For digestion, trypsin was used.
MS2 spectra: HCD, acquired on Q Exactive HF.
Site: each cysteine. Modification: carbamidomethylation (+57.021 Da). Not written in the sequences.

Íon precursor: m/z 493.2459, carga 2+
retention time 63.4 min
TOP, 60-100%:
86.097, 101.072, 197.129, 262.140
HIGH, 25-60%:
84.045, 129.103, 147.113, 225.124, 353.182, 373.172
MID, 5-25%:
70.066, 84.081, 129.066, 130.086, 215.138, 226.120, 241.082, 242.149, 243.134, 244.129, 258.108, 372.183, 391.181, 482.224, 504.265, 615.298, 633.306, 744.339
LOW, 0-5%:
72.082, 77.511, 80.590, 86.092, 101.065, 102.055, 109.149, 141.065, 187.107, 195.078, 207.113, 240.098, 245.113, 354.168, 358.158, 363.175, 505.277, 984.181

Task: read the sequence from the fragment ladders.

Precursor neutral mass is 984.477 Da (m/z 493.2459, charge state 2+).

The y-ion series, read from the C-terminus, with a start of 19.018 (water plus a proton):
y1 147.113: +128.095 = K
y2 262.140: +115.027 = D
y3 391.181: +129.041 = E
y4 504.265: +113.084 = L/I
y5 633.306: +129.041 = E
Gap between the last y ion and the whole peptide (MH+): 352.18 = a gap, not read here

b ladder from the N-terminus, baseline proton = 1.007:
b? 225.124: +224.117 = a gap, not read here
b? 353.182: +128.058 = Q
b? 482.224: +129.042 = E

These steps get as far as <224.117>QELEDK, leaving the gaps open. Each L may be isoleucine.

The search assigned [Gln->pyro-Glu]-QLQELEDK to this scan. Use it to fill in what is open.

224.117 = [Gln->pyro-Glu]-QL (calculated 224.116)
Whole peptide: calculated 984.476 Da, measured 984.477.

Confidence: 99%
Peaks accounted for: 147.11 y_1, 262.14 y_2, 391.18 y_3, 504.27 y_4, 633.31 y_5, 225.12 b_2, 353.18 b_3, 482.22 b_4, 129.10 y_1-H2O, 130.09 y_1-NH3, 244.13 y_2-H2O, 245.11 y_2-NH3, 373.17 y_3-H2O, 615.30 y_5-H2O, 744.34 y_6-NH3, 372.18 y_6-H2O++, 207.11 b_2-H2O, 84.05 a_1, 197.13 a_2, 215.14 internal-EL-CO, 240.10 internal-QE-H2O, 242.15 internal-LQ, 243.13 internal-EL, 258.11 internal-QE, 358.16 internal-LED, 84.08 K-NH3 immonium, 86.10 L/I immonium, 101.07 Q immonium, 102.06 E immonium